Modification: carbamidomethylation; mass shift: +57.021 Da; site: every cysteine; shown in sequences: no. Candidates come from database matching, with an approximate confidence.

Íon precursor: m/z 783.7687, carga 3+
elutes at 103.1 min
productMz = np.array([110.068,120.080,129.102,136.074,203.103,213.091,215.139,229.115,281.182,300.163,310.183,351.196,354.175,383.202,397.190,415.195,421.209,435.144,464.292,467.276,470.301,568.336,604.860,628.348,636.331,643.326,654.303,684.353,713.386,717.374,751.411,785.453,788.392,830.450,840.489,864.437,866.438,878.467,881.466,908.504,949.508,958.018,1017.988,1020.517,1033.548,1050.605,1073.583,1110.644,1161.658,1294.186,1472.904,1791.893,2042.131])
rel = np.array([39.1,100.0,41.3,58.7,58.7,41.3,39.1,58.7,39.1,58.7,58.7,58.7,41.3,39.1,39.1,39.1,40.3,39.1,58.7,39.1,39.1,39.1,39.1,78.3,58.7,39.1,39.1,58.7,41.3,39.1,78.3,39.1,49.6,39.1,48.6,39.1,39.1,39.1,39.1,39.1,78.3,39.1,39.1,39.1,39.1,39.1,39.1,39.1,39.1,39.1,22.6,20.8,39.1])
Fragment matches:
mz,ion
120.080,imm(F)
129.102,y1-H2O
203.103,b2
351.196,y3
464.292,y4
636.331,y6
717.374,b7
751.411,y14-H2O++
830.450,b8
878.467,y8
949.508,y9
1073.583,b10
Likeliest peptide: TTLSKGELKDLLTAELGDIFGK
Match confidence: 90%
Other possibilities: none found
Chemical formula: C105H177N25O35
Theoretical neutral mass: 2348.2839 Da
Matched intensity: 28%
Cleavages seen: 9 of 21
Observed mass: 2348.284 Da
Residues whose order the peaks leave open: L3-E7, K9-D10, L11-T13, E15-L16, G17-D18, F20-K22

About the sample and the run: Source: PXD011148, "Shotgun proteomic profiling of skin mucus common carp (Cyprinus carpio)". The material is from Cyprinus carpio. Protease: trypsin. Acquired on TripleTOF 5600.